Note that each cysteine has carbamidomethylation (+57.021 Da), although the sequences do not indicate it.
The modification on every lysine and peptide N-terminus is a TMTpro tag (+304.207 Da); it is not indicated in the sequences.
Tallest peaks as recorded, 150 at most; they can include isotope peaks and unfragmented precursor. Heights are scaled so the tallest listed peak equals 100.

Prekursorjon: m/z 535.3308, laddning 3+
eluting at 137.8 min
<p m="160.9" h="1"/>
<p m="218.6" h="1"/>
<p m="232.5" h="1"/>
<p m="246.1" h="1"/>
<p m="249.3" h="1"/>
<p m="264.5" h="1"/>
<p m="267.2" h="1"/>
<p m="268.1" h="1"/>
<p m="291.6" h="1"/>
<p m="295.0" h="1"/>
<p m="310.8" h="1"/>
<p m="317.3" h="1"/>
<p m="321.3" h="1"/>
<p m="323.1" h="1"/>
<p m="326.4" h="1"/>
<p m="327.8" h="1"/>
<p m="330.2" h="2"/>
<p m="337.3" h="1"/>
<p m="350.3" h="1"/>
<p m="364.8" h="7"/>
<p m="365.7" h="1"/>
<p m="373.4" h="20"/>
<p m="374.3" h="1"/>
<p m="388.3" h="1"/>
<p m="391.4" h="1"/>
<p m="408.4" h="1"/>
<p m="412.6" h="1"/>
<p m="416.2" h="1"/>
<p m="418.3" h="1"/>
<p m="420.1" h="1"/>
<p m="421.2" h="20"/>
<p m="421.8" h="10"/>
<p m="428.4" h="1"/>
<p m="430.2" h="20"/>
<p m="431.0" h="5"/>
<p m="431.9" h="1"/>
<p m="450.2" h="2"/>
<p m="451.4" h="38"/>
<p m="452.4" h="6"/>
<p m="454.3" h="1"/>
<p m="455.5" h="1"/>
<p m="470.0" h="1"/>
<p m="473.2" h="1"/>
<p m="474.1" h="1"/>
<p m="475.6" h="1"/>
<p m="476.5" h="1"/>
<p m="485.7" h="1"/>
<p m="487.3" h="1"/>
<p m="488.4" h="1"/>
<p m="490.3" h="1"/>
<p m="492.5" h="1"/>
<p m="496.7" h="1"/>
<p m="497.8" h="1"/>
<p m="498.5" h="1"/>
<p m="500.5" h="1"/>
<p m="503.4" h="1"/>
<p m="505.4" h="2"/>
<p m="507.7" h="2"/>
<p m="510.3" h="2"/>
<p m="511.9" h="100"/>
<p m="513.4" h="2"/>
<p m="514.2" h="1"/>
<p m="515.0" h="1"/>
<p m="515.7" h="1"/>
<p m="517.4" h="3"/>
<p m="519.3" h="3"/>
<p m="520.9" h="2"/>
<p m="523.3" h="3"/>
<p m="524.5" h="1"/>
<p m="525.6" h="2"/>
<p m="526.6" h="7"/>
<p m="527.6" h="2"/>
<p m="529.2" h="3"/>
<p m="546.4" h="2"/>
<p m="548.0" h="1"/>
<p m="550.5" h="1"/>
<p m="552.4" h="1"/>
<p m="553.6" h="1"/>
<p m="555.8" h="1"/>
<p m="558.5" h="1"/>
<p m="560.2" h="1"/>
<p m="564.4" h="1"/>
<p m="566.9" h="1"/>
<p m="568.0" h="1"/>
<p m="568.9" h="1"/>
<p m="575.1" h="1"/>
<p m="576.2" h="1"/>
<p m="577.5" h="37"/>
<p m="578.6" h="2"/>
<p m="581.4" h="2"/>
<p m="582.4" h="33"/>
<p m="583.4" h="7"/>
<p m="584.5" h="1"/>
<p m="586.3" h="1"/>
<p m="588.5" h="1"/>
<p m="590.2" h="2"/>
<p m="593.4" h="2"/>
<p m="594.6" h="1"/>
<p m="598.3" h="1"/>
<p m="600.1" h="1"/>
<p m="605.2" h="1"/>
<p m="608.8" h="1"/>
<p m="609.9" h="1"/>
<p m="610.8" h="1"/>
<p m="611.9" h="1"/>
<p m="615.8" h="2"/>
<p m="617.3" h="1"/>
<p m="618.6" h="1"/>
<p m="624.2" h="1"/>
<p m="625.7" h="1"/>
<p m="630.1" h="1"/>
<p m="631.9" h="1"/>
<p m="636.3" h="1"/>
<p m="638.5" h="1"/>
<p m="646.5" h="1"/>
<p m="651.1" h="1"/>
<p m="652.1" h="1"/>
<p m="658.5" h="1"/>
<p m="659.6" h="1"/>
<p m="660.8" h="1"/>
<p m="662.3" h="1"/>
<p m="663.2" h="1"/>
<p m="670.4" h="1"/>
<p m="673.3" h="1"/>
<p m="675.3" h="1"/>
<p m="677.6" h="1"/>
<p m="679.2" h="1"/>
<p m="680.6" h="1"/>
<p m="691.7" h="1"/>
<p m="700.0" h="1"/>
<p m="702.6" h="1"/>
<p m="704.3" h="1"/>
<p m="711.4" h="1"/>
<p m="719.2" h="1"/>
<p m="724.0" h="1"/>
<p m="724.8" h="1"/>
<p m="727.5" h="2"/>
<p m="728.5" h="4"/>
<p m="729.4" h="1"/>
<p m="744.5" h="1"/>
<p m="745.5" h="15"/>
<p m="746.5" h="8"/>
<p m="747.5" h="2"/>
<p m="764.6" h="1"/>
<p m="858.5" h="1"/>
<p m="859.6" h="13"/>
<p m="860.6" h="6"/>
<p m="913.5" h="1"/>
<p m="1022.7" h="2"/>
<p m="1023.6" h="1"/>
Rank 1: LQLSLYMK (almost certain)
Modified residues: only the fixed ones
Chemical formula: C62[13C]14H128N12[15N]4O18S
Calculated mass: 1602.9664 Da
Error: +2.6 ppm
Intensity explained: 62%
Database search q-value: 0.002
Organism: Homo sapiens
Residues whose order the peaks leave open: L1-L5
Fragment annotation: 451.4 -> y1, 582.4 -> y2, 745.5 -> y3, 373.4 -> y3++, 859.6 -> b5, 1022.7 -> b6, 511.9 -> b6++, 577.5 -> b7++, 364.8 -> b4-H2O++, 430.2 -> b5++ or y4++, 452.4 -> y1 isotope, 583.4 -> y2 isotope, 860.6 -> b5 isotope, 1023.6 -> b6 isotope

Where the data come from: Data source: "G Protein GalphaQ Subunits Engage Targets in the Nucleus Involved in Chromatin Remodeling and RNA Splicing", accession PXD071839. The sample comes from Homo sapiens. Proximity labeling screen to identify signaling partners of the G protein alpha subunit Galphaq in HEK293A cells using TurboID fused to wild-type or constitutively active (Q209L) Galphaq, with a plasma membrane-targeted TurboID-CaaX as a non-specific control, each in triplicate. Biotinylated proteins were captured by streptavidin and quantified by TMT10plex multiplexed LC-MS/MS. Sample conditions: strain: HEK293A; material: cells; extract: streptavidin pulldown of biotinylated proteins; multiplexed conditions: Galphaq(Q209L)-TurboID, Galphaq(wild type)-TurboID, TurboID-CaaX control. Cleavage enzyme: trypsin. Acquisition: CID on Orbitrap Fusion. Fragments were measured at unit resolution, so match them within 0.5 m/z.